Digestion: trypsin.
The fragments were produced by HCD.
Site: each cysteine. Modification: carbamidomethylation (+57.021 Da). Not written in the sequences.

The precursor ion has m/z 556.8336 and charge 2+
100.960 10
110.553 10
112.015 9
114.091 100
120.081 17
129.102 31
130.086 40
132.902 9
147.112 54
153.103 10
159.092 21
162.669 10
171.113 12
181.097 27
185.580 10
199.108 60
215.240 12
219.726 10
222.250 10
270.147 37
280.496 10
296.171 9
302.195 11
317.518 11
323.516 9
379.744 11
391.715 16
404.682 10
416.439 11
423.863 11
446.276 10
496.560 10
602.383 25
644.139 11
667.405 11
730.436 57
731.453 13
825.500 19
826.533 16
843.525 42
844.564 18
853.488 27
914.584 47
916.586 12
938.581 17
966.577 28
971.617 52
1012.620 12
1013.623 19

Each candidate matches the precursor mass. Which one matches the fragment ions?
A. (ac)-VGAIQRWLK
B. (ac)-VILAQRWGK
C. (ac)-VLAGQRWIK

Answer: A
The b and y ion matches total 7 for A, 1 for B and 4 for C.

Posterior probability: 0.99
Ion assignments: 114.091 a1, 129.102 y1-H2O, 130.086 y1-NH3, 147.112 y1, 159.092 W immonium, 171.113 a2, 181.097 b2-H2O, 199.108 b2, 270.147 b3, 446.276 y3, 602.383 y4, 730.436 y5, 843.525 y6